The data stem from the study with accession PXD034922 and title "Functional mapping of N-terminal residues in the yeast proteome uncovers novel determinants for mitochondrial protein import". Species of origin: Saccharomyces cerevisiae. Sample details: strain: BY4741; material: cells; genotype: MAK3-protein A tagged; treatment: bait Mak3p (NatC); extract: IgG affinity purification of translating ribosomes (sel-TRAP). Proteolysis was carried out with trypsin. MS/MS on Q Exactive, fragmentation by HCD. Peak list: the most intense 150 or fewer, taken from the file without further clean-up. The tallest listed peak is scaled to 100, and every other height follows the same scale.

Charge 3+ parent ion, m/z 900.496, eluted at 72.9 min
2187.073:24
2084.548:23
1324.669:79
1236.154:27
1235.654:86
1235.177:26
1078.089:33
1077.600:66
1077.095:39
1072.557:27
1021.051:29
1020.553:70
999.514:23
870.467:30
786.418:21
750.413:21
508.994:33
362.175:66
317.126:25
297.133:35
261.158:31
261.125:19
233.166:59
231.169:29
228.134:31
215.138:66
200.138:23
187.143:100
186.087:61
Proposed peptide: TIM(+15.99)IDKPVLQELTANKVELMANIV (0.60); alternatively other (0.40)
Annotated peaks: 187.143 [a2] | 1020.553 [b18(2+)] | 215.138 [b2] | 362.175 [b3] | 1077.600 [b19(2+) 13C] | 1077.095 [b19(2+)] | 870.467 [y8-H2O] | 231.169 [y2] | 1021.051 [b18(2+) 13C] | 317.126 [MAN internal]